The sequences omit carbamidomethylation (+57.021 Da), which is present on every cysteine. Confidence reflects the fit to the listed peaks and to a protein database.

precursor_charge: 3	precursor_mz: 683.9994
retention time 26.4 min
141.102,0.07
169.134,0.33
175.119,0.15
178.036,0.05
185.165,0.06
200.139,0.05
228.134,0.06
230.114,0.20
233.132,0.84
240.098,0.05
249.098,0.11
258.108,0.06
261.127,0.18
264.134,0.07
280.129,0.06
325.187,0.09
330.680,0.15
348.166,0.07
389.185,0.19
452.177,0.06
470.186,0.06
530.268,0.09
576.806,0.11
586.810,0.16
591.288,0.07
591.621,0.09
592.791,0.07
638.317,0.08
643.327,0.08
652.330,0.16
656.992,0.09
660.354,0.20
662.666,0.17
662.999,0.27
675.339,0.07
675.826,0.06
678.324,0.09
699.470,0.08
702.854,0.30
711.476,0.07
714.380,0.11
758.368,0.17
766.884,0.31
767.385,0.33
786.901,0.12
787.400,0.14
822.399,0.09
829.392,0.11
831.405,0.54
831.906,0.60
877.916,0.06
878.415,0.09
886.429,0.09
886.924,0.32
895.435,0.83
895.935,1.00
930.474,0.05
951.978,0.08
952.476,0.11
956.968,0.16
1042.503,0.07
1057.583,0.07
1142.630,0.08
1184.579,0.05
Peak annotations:
175.119 → y1
660.354 → y6
330.680 → y6 2+
530.268 → y10 2+
586.810 → y11 2+
652.330 → y12 2+
702.854 → y13 2+
766.884 → y14 2+
831.405 → y15 2+
895.435 → y16 2+
951.978 → y17 2+
261.127 → b2
389.185 → b3
643.327 → y6-NH3
829.392 → y8-NH3
1042.503 → y10-NH3
822.399 → y15-H2O 2+
886.429 → y16-H2O 2+
886.924 → y16-NH3 2+
325.187 → b3-CH4SO
233.132 → a2
662.666 → p-CH4SO 3+
678.324 → p-NH3 3+
200.139 → internal-LN-CO
228.134 → internal-LN
230.114 → internal-QT
240.098 → internal-QE-H2O
258.108 → internal-QE
662.999 → p-CH4SO 3+ iso1
767.385 → y14 2+ iso1
831.906 → y15 2+ iso1
895.935 → y16 2+ iso1
952.476 → y17 2+ iso1
Putative peptide: M[+15.9949]IQEQTMLNVADNSGARR (0.99)
Calculated mass: 2048.9732 Da
Precursor error: +1.6 ppm
Intensity explained: 74%
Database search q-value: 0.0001
Measured neutral mass: 2048.976 Da
Order not fixed by the main ion series: N9-D12, N13-R17

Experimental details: Conditions of this sample: method: data-dependent acquisition. Protein cleavage by trypsin. Acquired with HCD fragmentation.